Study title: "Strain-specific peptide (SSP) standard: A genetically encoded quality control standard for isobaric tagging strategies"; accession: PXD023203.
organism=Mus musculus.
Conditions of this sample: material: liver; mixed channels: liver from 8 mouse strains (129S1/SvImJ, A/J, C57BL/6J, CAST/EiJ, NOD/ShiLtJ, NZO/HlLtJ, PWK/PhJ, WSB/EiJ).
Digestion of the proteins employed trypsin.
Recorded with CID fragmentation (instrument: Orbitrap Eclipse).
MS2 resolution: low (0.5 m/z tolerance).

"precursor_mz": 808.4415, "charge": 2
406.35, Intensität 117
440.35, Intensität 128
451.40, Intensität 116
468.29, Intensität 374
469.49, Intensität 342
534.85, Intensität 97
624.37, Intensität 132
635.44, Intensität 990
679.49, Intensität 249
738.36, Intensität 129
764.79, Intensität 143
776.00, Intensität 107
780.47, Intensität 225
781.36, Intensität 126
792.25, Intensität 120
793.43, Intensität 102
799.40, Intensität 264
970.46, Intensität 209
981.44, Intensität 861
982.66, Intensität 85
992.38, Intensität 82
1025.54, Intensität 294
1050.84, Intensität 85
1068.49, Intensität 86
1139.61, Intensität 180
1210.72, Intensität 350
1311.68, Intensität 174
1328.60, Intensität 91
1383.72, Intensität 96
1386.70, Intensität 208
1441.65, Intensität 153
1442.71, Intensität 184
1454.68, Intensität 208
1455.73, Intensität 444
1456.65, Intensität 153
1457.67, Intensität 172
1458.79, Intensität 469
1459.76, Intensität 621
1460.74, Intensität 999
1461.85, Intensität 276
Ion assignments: 635.44 = y_5, 992.38 = y_8, 1139.61 = y_9, 1210.72 = y_10, 406.35 = b_1, 624.37 = b_3, 738.36 = b_4, 981.44 = b_6, 1068.49 = b_7, 1328.60 = b_9, 1441.65 = b_10, 1311.68 = b_9-NH3, 799.40 = p-H2O++
Best candidate: (+304.21)-TAFNQDSFLLR [confident]
Molecular formula: C67[13C]7H115N17[15N]2O21
Precursor error: -0.4 ppm
Intensity explained: 35%
Bonds covered: 8 of 10
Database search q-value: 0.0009
Neutral mass: 1614.868 Da
Residues whose order the peaks leave open: Q5-D6, F8-L9